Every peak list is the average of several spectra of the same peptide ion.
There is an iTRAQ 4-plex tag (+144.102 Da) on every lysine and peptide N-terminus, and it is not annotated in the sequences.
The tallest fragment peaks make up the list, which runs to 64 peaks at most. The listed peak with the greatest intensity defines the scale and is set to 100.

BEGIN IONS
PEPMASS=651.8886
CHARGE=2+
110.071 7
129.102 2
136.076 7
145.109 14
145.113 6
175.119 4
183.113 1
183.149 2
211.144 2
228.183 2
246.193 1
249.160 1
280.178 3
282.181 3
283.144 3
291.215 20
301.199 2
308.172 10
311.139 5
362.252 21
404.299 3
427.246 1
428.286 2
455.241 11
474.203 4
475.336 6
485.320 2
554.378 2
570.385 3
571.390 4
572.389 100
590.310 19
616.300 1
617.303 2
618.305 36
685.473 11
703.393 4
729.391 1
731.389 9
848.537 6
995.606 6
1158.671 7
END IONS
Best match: YFYIPLAK
Confidence: firm, 99%
Explained intensity: 85%
Backbone bonds with an ion: 7 of 7
Order not shown by the fragments: none
Explained peaks: immonium Y = 136.076 | tag ion = 145.109 | internal-IP-CO = 183.149 | internal-IP = 211.144 | a(1) = 280.178 | internal-PLA = 282.181 | internal-FY-CO = 283.144 | y(1) = 291.215 | b(1) = 308.172 | internal-FY = 311.139 | y(2) = 362.252 | a(2) = 427.246 | b(2) = 455.241 | y(3) = 475.336 | y(4)-H2O = 554.378 | y(4) = 572.389 | a(3) = 590.310 | b(3) = 618.305 | y(5) = 685.473 | a(4) = 703.393 | b(4) = 731.389 | y(6) = 848.537 | y(7) = 995.606

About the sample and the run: The origin of the sample is Plasmodium falciparum. Fragment ions were generated by HCD.